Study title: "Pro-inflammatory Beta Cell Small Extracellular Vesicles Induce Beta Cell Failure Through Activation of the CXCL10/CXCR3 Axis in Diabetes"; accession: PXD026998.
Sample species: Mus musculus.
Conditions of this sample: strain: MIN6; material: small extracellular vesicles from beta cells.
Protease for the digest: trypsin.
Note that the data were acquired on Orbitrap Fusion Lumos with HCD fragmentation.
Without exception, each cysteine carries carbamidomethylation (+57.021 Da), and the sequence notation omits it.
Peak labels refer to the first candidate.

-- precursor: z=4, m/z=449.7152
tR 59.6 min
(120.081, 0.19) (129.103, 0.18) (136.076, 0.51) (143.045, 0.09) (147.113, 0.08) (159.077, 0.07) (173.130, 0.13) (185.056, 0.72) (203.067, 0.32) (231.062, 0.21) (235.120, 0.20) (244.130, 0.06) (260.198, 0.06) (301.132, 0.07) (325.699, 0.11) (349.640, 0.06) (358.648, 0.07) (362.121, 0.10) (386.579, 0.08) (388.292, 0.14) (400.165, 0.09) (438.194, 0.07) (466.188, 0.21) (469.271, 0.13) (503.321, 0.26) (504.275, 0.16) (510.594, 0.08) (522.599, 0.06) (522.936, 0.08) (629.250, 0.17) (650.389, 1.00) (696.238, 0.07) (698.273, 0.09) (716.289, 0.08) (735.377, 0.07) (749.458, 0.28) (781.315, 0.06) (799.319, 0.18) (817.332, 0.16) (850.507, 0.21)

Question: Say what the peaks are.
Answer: 147.113 -> y1+, 260.198 -> y2+, 388.292 -> y3+, 503.321 -> y4+, 650.389 -> y5+, 325.699 -> y5++, 749.458 -> y6+, 850.507 -> y7+, 469.271 -> y8++, 522.599 -> y13+++, 231.062 -> b2+, 696.238 -> b6+, 129.103 -> y1-H2O+, 203.067 -> a2+, 235.120 -> int(PH), 244.130 -> int(DK), 466.188 -> int(PHAC), 629.250 -> int(PHACY), 716.289 -> int(PHACYS), 120.081 -> F immonium, 136.076 -> Y immonium, 522.936 -> y13+++ isotope

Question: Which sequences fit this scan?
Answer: DDPHACYSTVFDKLK - confident, 99%

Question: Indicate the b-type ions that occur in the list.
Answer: b2 and b6.

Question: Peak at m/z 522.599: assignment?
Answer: m/z 522.599 = y13+++; the last 13 residues (PHACYSTVFDKLK), charge 3+.